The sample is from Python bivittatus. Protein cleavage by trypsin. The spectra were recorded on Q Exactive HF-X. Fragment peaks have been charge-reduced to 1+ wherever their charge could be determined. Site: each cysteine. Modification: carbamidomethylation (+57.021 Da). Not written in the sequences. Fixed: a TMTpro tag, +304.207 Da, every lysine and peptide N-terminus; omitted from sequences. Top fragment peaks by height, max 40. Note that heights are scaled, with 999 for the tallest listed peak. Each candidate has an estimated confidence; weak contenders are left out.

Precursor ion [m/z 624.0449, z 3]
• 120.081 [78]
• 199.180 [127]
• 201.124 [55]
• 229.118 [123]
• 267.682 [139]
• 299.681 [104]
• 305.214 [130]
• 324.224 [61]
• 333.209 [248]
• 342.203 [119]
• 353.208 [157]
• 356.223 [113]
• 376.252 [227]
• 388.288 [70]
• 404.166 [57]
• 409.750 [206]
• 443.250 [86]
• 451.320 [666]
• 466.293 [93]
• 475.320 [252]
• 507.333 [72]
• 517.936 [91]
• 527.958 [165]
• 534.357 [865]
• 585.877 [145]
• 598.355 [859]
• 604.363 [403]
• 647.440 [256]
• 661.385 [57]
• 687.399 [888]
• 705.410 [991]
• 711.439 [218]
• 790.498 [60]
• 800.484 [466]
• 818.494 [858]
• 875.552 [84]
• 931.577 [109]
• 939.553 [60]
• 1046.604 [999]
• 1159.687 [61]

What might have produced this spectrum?
AVETLLDLIM(ox)K
Probability: 0.99

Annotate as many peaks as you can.
1046.60 b7 | 705.41 b4 | 687.40 b4-H2O | 534.36 y2-CH4SO | 598.36 y2 | 818.49 b5 | 451.32 y1 | 800.48 b5-H2O | 604.36 b3 | 647.44 y3-CH4SO | 475.32 b2 | 376.25 b1 | 711.44 y3 | 267.68 y2-CH4SO^2 | 305.21 whole tag | 229.12 int(VE) | 342.20 int(LLD) | 356.22 y3^2 | 931.58 b6 | 299.68 y2^2 | 443.25 int(VETL) | 875.55 y5-CH4SO | 324.22 y3-CH4SO^2 | 1159.69 b8 | 939.55 y5 | 790.50 a5 | 201.12 int(VE-CO)

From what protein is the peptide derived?
small monomeric GTPase (RAB27B, A0A9F2QX97), residues 173 to 183.

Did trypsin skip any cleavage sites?
Count: 0.

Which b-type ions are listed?
b1, b2, b3, b4, b5, b6, b7 and b8.

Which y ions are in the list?
y1, y2, y3 and y5.